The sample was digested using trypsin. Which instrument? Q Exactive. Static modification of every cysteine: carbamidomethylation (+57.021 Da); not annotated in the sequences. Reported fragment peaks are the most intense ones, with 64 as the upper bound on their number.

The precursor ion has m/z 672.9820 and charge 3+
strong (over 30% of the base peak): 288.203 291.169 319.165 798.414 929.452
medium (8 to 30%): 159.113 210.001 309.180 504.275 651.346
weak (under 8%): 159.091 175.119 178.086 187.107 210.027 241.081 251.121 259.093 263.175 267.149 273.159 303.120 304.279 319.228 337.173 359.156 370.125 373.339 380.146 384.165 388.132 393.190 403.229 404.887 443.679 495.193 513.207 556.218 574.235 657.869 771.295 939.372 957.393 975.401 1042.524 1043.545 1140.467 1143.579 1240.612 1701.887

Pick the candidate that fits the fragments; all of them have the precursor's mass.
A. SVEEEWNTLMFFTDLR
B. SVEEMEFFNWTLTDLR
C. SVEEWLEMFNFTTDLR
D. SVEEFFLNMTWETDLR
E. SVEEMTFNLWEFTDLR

The answer is A. Matched b and y ions per candidate: 12 for A, 6 for B, 5 for C, 5 for D and 6 for E.

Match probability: 99%
Matched peaks: 175.12 (y1), 288.20 (y2), 403.23 (y3), 504.28 (y4), 651.35 (y5), 798.41 (y6), 929.45 (y7), 1042.52 (y8), 1143.58 (y9), 187.11 (b2), 574.24 (b5), 975.40 (b8), 1240.61 (y10-NH3), 556.22 (b5-H2O), 957.39 (b8-H2O), 159.11 (a2), 241.08 (int. EE-H2O), 259.09 (int. EE), 370.13 (int. EEE-H2O), 388.13 (int. EEE), 159.09 (imm. W)